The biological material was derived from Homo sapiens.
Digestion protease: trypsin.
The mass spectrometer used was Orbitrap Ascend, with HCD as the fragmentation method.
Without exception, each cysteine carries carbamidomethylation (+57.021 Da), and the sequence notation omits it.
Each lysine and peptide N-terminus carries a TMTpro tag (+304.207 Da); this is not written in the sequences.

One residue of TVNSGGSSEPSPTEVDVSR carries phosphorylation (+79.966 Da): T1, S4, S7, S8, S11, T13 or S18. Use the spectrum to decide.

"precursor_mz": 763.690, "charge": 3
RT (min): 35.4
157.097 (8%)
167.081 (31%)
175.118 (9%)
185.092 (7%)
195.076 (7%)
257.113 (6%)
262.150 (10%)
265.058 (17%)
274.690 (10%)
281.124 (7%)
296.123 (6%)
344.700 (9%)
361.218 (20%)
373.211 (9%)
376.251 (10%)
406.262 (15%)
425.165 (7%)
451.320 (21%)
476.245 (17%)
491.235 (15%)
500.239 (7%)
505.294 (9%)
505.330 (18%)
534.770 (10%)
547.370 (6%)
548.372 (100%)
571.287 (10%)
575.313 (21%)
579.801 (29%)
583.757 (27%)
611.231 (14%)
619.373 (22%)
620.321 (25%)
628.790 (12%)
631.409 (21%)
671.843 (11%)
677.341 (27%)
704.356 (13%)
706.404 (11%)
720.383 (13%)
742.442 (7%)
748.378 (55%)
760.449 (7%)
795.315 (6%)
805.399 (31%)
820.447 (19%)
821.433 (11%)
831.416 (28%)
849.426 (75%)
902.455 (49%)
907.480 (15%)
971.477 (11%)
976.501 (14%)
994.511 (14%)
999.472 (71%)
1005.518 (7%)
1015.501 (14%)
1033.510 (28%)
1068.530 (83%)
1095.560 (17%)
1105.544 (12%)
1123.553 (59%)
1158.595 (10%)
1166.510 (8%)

Site = S11; peptide = TVNSGGSSEPS(ph)PTEVDVSR. For y7 at 805.399 and y8 at 902.455, S11 gives a match and placement on T13 gives none. Fits S11, not S8: y10^2 at 583.757, b8 at 994.511 and b9 at 1123.553. Agreement with y10^2 at 583.757, b7 at 907.480 and b9 at 1123.553 is found for S11 but not for S7.

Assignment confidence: 99%
Assignments: 175.118 (y1 +R) | 262.150 (y2 +S) | 361.218 (y3 +V) | 476.245 (y4 +D) | 575.313 (y5 +V) | 704.356 (y6 +E) | 805.399 (y7 +T) | 902.455 (y8 +P) | 1166.510 (y10 +PS(ph)) | 583.757 (y10^2) | 406.262 (b1 +T) | 505.330 (b2 +V) | 619.373 (b3 +N) | 706.404 (b4 +S) | 820.447 (b6 +GG) | 907.480 (b7 +S) | 994.511 (b8 +S) | 1123.553 (b9 +E) | 971.477 (y9-H3PO4) | 1068.530 (y10-H3PO4) | 534.770 (y10-H3PO4^2) | 976.501 (b8-H2O) | 1105.544 (b9-H2O) | 1095.560 (a9)